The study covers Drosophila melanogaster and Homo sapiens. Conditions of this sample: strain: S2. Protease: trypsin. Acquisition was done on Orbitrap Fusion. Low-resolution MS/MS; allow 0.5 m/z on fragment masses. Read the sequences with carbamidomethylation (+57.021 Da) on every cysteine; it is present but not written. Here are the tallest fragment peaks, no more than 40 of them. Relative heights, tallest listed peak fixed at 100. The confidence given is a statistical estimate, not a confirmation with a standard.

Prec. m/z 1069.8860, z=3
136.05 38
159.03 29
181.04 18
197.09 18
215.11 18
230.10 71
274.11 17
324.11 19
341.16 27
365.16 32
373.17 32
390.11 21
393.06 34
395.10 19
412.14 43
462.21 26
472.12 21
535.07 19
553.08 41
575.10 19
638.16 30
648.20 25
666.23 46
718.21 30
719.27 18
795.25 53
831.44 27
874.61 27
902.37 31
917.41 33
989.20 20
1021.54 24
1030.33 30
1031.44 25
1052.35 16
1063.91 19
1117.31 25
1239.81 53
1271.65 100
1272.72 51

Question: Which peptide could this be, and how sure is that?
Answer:
* TGAYCIPVLEQIDPTKDYIQALVM(ox)VPTR: 0.99

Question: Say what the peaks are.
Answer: 136.05 (imm Y); 159.03 (b2+); 197.09 (b4++); 230.10 (b3+); 373.17 (y3+); 393.06 (b4+); 472.12 (y4+); 535.07 (b5-H2O+); 553.08 (b5+); 638.16 (a6+); 648.20 (b6-H2O+); 666.23 (b6+); 718.21 (y6+); 719.27 (y6+ isotope); 831.44 (y7+); 874.61 (y15++); 902.37 (y8+); 1030.33 (y9+ or y27-H2O+++); 1052.35 (y18++); 1063.91 (parent-H2O+++); 1117.31 (y19++); 1271.65 (y22++)

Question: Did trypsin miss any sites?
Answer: The number of missed sites is 1: after K16.

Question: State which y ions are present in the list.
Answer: y3, y4, y6, y7, y8, y15, y18, y19 and y22.

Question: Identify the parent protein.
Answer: ATP-dependent RNA helicase me31b (me31B, P23128, Drosophila melanogaster), residues 109 to 136.